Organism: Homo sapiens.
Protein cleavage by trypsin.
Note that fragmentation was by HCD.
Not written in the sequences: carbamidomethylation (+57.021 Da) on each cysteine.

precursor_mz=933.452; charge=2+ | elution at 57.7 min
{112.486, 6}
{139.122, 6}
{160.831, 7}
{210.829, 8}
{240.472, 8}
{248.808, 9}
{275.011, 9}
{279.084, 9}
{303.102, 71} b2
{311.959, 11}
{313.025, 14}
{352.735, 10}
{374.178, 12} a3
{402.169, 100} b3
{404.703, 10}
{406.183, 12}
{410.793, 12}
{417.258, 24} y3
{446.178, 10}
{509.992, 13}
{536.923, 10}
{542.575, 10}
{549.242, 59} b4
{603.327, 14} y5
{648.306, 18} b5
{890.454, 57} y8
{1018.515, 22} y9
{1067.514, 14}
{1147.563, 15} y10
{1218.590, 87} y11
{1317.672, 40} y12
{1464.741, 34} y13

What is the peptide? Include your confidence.
(ac)-EMVFVAEQGVMADKNR
Confidence in the match: 0.99
Close rivals: none found

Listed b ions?
b2, b3, b4 and b5.

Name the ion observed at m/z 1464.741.
Peak m/z 1464.741 -> y13: the last 13 residues (FVAEQGVMADKNR), charge 1+.

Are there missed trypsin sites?
1, on the C-terminal side of K14.

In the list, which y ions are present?
y3, y5, y8, y9, y10, y11, y12 and y13.